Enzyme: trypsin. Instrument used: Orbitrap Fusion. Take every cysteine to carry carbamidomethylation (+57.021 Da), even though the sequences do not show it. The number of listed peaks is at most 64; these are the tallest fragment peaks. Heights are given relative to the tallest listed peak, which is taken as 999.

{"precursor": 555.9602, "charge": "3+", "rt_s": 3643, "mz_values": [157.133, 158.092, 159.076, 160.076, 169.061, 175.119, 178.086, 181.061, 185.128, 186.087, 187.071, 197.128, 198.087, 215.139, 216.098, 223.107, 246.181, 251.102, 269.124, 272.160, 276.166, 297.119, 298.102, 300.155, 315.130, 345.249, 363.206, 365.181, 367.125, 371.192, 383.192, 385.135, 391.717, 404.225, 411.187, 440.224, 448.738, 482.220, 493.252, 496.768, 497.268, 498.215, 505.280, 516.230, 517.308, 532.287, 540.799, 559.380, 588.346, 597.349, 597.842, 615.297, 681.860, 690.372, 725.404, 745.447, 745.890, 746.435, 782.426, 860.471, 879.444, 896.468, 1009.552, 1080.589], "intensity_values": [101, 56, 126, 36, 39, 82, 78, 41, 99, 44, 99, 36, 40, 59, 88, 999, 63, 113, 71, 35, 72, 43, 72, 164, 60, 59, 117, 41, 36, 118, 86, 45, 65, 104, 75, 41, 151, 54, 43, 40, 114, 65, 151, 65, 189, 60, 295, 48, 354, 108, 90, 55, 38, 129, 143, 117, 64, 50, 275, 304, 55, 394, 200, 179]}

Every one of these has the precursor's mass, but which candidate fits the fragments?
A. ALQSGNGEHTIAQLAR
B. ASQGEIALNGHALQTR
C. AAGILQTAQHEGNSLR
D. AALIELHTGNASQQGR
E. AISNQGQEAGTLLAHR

B = ASQGEIALNGHALQTR. Looking at matched b and y ions, we get 2 for A, 17 for B, 1 for C, 1 for D and 3 for E.

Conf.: 0.99
Annotation: internal-IA-28 at 157.133; y1-17 at 158.092; b2 at 159.076; internal-GE-18 at 169.061; y1 at 175.119; internal-IA at 185.128; internal-QG at 186.087; internal-GE at 187.071; internal-SQ-18 at 198.087; internal-SQ at 216.098; b3-18 at 269.124; y2 at 276.166; internal-QGE-18 at 297.119; internal-GEI at 300.155; internal-QGE at 315.130; y6^2 at 363.206; internal-GEIA at 371.192; y7^2 at 391.717; y3 at 404.225; y8-17^2 at 440.224; y8^2 at 448.738; y9-17^2 at 496.768; y9^2 at 505.280; y4 at 517.308; y10-17^2 at 532.287; y10^2 at 540.799; y5 at 588.346; y13-17^2 at 681.860; y13^2 at 690.372; y6 at 725.404; y14-17^2 at 745.890; y7 at 782.426; y8-17 at 879.444; y8 at 896.468; y9 at 1009.552; y10 at 1080.589